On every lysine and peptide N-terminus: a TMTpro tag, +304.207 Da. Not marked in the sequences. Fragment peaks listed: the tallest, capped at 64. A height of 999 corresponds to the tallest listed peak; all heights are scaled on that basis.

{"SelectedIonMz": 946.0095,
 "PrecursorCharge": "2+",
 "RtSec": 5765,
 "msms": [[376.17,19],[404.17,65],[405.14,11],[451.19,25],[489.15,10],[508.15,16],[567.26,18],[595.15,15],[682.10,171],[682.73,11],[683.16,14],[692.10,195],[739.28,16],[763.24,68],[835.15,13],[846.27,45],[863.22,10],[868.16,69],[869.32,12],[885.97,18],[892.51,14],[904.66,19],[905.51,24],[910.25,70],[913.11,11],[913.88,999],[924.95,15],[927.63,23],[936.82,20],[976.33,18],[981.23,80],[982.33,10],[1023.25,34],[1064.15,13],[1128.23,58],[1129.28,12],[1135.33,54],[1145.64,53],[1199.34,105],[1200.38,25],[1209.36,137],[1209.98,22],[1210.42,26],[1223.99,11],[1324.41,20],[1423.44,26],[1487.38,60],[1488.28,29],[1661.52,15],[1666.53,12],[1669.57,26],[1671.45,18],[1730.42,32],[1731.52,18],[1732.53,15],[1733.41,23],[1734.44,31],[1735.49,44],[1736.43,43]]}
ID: VYDGEIM[Oxidation]APSGK [99%]
PTMs: oxidation on M7 | Molecular formula: C71[13C]14H137N15[15N]4O26S | Precursor mass error: -0.5 ppm | Intensity explained: 44% | Protein match: DNA ligase (32.95, B6V2K8) | Organism: Bacillus phage
Fragment assignments:
y1	451.19
y3	595.15
y4	692.10
y5	763.24
y6	910.25
y7	1023.25
y9	1209.36
y10	1324.41
y11	1487.38
b1	404.17
b3	682.10
b5	868.16
b6	981.23
b7	1128.23
b8	1199.34
y8-17	1135.33
b11-17	1423.44
b1 isotope	405.14
b5 isotope	869.32
b6 isotope	982.33
b7 isotope	1129.28
b8 isotope	1200.38
y11 isotope	1488.28

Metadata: Species of origin: Bacillus phage SPO1. Sample details: material: phage-infected cell lysate; extract: soluble protein after heat treatment (PISA); multiplexed conditions: buffer control, 3′3′-cGAMP 200 µM, 3′3′-cGG 200 µM; heat gradient 48–58 °C. For digestion, trypsin was used. These are CID spectra acquired on Orbitrap Eclipse. Expect fragment mass errors of up to 0.5 m/z.